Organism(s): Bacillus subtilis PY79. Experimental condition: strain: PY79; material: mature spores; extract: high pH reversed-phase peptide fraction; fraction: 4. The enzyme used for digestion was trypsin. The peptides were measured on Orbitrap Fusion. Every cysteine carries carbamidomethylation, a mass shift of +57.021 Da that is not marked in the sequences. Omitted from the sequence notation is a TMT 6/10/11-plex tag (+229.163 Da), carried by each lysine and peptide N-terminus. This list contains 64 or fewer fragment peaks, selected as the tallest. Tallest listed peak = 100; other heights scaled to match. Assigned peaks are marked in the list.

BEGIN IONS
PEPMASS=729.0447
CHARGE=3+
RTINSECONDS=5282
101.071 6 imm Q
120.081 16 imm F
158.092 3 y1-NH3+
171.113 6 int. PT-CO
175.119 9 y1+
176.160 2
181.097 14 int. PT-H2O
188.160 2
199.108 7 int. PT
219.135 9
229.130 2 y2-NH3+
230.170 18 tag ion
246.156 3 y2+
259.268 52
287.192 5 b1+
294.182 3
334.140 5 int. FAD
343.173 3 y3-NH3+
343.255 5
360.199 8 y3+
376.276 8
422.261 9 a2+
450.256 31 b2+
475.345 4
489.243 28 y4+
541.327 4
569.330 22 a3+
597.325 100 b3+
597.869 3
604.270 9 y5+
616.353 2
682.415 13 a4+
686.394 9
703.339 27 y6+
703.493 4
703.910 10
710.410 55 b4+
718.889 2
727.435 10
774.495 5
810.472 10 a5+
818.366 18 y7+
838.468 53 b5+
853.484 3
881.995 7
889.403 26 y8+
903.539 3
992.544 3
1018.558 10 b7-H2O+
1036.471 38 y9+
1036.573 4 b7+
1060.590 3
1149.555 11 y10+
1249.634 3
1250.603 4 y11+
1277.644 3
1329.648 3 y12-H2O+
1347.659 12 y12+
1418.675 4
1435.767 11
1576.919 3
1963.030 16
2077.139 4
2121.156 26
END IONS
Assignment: GYFIQPTIFADVDENAR, probability 0.99
Mods: only the fixed ones
Formula: C97[13C]4H150N23[15N]O30
Calculated mass: 2184.1054 Da
Explained intensity: 73%
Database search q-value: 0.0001
From protein: 1-pyrroline-5-carboxylate dehydrogenase (rocA, P39634)
Position in protein: 395-411
Taxon: Bacillus subtilis
Observed mass: 2184.112 Da
Stretches of unproven order: none